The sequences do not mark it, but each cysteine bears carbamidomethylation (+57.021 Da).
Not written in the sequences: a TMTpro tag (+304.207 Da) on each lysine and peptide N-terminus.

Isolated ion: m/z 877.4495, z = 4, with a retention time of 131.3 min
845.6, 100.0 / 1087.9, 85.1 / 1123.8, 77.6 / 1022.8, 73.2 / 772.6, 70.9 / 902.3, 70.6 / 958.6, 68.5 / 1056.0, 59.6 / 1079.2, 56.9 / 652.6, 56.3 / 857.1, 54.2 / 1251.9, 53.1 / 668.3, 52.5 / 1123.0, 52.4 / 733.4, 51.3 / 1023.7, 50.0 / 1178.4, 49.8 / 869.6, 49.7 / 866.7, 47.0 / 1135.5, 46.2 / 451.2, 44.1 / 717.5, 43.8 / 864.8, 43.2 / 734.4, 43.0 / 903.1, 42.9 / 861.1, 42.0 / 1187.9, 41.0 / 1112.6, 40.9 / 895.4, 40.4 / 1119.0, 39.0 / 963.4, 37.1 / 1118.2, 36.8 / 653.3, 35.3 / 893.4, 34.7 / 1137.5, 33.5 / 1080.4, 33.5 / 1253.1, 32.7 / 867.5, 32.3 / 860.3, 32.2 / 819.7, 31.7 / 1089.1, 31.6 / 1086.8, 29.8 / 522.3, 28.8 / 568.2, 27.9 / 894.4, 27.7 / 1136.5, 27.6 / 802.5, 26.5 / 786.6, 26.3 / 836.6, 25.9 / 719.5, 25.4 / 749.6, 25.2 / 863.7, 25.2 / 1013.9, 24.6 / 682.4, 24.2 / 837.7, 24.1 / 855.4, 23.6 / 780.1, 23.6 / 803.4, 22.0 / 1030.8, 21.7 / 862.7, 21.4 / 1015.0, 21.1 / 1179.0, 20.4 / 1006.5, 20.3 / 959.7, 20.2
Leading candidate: DALECLEQAEEIIQQEHSDKEEVR
Confidence: favoured, 75%
Close rivals: CGEEGHLSPYCRKGIVCNLCGK (outside chance, 10%)
The fragments do not clearly separate these candidates.
Annotation, taking the likeliest candidate:
  1022.8 y14++
  1123.0 y16++
  733.4 b4+
  1135.5 b7+
  893.4 b5+
  1136.5 b7+ isotope
  1006.5 b6+

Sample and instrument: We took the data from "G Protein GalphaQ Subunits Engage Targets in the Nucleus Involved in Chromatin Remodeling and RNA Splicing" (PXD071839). The sample originates from Homo sapiens. The sample: strain: HEK293A; material: cells; extract: streptavidin pulldown of biotinylated proteins; multiplexed conditions: Galphaq(Q209L)-TurboID, Galphaq(wild type)-TurboID, TurboID-CaaX control. Protein digestion was performed with trypsin. The mass spectrometer used was Orbitrap Fusion, with CID as the fragmentation method. Low-resolution MS/MS; allow 0.5 m/z on fragment masses.